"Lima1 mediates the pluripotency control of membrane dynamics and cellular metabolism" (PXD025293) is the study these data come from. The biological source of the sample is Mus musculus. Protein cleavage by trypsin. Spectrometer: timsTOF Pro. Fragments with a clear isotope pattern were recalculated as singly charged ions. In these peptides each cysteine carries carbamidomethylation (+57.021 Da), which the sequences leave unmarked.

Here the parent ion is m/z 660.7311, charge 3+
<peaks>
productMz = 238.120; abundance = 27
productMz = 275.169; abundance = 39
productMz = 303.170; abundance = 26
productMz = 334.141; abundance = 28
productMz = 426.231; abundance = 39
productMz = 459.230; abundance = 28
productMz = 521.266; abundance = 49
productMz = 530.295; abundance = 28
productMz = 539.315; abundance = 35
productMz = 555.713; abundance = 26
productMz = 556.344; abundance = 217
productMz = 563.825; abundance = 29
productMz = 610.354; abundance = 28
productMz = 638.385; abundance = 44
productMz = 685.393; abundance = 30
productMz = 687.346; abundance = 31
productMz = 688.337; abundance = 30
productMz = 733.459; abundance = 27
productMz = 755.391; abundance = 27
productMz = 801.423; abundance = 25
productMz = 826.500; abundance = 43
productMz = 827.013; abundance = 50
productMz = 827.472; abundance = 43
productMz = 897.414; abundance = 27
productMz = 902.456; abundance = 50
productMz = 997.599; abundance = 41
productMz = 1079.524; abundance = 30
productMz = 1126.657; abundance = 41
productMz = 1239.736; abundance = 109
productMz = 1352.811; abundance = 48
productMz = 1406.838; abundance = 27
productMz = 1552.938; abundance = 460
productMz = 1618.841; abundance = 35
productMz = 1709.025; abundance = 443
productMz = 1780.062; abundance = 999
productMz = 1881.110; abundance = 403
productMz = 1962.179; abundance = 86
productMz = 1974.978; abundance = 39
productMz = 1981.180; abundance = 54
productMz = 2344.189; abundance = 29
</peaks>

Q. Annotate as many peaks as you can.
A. 275.169 (y_2), 556.344 (y_5), 827.472 (y_7), 1126.657 (y_10), 563.825 (y_10(2+)), 1239.736 (y_11), 1352.811 (y_12), 733.459 (y_13(2+)), 1552.938 (y_14), 826.500 (y_15(2+)), 1709.025 (y_16), 1780.062 (y_17), 1881.110 (y_18), 539.315 (y_5-17), 610.354 (b_7-18), 1406.838 (b_14-18)

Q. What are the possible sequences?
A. VTAGVSLLLSVLRDPALQK (near certain)

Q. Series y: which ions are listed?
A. y2, y5, y7, y10, y11, y12, y13, y14, y15, y16, y17 and y18.

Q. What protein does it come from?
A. Separin (Espl1, P60330), residues 869 to 887.

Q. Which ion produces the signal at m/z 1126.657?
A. That peak, m/z 1126.657, is y_10: the last 10 residues (SVLRDPALQK), charge 1+.